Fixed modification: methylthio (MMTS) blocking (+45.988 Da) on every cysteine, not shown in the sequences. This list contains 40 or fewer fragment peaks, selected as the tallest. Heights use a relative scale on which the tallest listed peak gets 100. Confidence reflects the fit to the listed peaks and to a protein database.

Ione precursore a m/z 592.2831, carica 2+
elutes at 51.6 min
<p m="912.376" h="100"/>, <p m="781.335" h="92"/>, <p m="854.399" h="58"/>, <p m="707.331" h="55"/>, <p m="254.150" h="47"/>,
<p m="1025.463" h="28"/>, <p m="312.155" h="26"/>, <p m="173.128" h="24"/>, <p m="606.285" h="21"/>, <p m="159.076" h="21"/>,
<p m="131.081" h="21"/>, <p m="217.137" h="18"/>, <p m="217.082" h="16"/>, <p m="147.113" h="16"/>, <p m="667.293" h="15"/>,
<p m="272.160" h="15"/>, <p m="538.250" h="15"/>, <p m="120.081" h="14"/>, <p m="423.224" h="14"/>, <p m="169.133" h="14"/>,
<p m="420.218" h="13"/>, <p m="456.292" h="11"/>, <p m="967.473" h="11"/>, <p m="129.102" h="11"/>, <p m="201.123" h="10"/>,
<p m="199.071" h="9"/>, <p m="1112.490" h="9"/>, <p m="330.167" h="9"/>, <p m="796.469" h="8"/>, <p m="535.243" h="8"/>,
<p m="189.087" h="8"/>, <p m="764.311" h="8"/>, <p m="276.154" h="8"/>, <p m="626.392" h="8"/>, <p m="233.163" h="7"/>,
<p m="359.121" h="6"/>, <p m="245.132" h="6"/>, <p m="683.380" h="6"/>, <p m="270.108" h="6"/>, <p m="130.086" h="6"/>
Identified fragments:
420.22: y4
535.24: y5
606.29: y6
707.33: y7
854.40: y8
967.47: y9
217.08: b2
330.17: b3
199.07: b2-H2O
312.16: b3-H2O
189.09: a2
120.08: imm F
Interpretation: DTLFTADSGTR
Posterior probability: 0.99
Modifications: none
Chemical formula: C49H78N14O20
Calculated monoisotopic mass: 1182.5517 Da
Precursor mass error: -0.0 ppm
Intensity explained: 31%
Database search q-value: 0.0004
Likely interfering peptide: ASLMNEDFEK, 2+, precursor 592.27. Ions: y1 147.11, b2 159.08, b3 272.16, y2 276.15, y3 423.22, y4 538.25, y5 667.29, y6 781.34, y7 912.38, y8 1025.46, y9 1112.49

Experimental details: Sample from Rattus norvegicus. Protease for the digest: trypsin. Instrument: Orbitrap Exploris 480, HCD.